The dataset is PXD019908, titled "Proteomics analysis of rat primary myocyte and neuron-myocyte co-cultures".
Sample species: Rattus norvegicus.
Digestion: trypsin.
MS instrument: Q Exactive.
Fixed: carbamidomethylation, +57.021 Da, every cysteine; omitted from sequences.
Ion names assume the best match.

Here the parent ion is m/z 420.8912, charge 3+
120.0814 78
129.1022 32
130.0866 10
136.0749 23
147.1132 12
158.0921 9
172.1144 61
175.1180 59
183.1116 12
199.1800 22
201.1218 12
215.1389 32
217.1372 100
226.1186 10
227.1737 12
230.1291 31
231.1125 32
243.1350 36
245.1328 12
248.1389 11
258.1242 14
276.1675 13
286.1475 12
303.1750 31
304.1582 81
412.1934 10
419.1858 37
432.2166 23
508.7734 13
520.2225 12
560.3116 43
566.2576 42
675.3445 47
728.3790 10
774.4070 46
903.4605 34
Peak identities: 217.1372 a2; 175.1180 y1; 675.3445 y5; 774.4070 y6; 560.3116 y4; 243.1350 internal-LE; 903.4605 y7; 215.1389 internal-LE-CO; 303.1750 y2; 432.2166 y3; 199.1800 internal-IL-CO; 508.7734 y8²⁺; 286.1475 y2-NH3; 245.1328 b2; 227.1737 internal-IL; 158.0921 y1-NH3
Candidate: MILEVDKEQR [confident]
Mods: none
Elemental formula: C53H93N15O18S
Share of listed intensity explained: 50%
Backbone bonds with an ion: 8 of 9
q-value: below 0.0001